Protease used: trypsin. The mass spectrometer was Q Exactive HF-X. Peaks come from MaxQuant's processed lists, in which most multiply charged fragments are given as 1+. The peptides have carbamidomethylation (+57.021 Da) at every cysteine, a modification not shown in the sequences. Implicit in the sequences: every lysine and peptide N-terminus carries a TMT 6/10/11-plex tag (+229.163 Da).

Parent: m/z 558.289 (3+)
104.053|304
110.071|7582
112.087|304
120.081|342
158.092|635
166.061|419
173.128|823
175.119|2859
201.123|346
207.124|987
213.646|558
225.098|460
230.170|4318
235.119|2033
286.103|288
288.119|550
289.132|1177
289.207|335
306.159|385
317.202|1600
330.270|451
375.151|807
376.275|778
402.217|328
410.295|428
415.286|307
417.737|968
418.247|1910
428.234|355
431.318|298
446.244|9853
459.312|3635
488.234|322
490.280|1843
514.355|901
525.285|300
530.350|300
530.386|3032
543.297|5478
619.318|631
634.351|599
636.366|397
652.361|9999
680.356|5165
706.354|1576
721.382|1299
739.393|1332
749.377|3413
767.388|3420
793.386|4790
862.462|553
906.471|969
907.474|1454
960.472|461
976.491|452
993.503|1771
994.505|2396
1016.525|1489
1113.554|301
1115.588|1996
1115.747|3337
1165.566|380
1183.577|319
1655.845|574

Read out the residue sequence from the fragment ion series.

In neutral form, the 3+ precursor at m/z 558.289 has a mass of 1671.845 Da.

In the y series, reading runs from the C-terminus and begins at water plus a proton (19.018):
y1 175.119: +156.101 = R
y2 306.159: +131.040 = M
y4 490.280: +184.121 = a gap that could be A + L/I
y5 619.318: +129.038 = E
y6 706.354: +87.036 = S
y7 793.386: +87.032 = S
y8 906.471: +113.085 = L/I
y9 993.503: +87.032 = S
From the last y ion to the intact peptide (MH+): 679.35 = an unassigned stretch

The b series goes from the N-terminus, and its starting value is a proton (1.007):
b1 317.202: +316.195 = S with the terminal +229.16
b2 446.244: +129.042 = E
b3 543.297: +97.053 = P
b4 680.356: +137.059 = H
b5 767.388: +87.032 = S
b ion 1183.577: +416.189 = an unassigned stretch

Partial sequence: SEPHSLSSE[gap 184.121]MR. Each L may be isoleucine.

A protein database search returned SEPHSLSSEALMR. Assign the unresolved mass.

184.121: AL, 184.121 by calculation
The whole peptide comes to 1671.845 Da, against 1671.845 measured.

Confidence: almost certain, 99%
Peaks accounted for:
104.053  imm. M
110.071  imm. H
112.087  imm. R-NH3
158.092  y1-NH3
173.128  int(SL-CO)
175.119  y1
201.123  int(SL)
207.124  int(PH-CO)
225.098  int(HS)
230.170  tag ion
235.119  int(PH)
288.119  int(SEA)
289.132  y2-NH3
289.207  a1
306.159  y2
317.202  b1
375.151  int(SSEA)
402.217  y3-NH3
418.247  a2
428.234  b2-H2O
446.244  b2
490.280  y4
525.285  b3-H2O
543.297  b3
619.318  y5
652.361  a4
680.356  b4
706.354  y6
739.393  a5
749.377  b5-H2O
767.388  b5
793.386  y7
862.462  b6-H2O
906.471  y8
993.503  y9
1165.566  b9-H2O
1183.577  b9